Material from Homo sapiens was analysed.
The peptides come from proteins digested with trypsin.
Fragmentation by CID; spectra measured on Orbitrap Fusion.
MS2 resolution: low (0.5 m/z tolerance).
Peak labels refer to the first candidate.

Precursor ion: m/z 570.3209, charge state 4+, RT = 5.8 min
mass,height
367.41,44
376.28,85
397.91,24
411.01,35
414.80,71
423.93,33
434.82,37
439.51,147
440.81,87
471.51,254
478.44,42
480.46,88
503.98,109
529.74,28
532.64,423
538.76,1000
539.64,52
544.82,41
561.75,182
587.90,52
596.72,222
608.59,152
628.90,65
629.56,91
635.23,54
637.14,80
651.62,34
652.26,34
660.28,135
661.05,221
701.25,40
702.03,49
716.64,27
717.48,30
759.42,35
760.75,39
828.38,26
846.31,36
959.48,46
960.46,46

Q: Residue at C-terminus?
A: Lysine, symbol K.

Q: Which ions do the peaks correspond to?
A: 376.28 is y1 +K[+229.1629], 367.41 is y2++ +K[+229.1629], 439.51 is y4++ +GS, 503.98 is y5++ +E, 532.64 is y6++ +G, 596.72 is y7++ +Q, 660.28 is y8++ +Q, 440.81 is y8+++, 759.42 is b6, 846.31 is b7 +S, 959.48 is b8 +L, 480.46 is b8++, 608.59 is b10++ +QQ, 637.14 is b11++ +G, 828.38 is b7-H2O, 471.51 is b8-H2O++

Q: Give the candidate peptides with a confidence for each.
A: [+229.1629]-TGGADQSLQQGEGSK[+229.1629]K[+229.1629] - secure

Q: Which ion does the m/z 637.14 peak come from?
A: m/z 637.14 is assigned as b11++, that is, the first 11 residues (TGGADQSLQQG), charge 2+.

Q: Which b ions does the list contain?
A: b6, b7, b8, b10 and b11.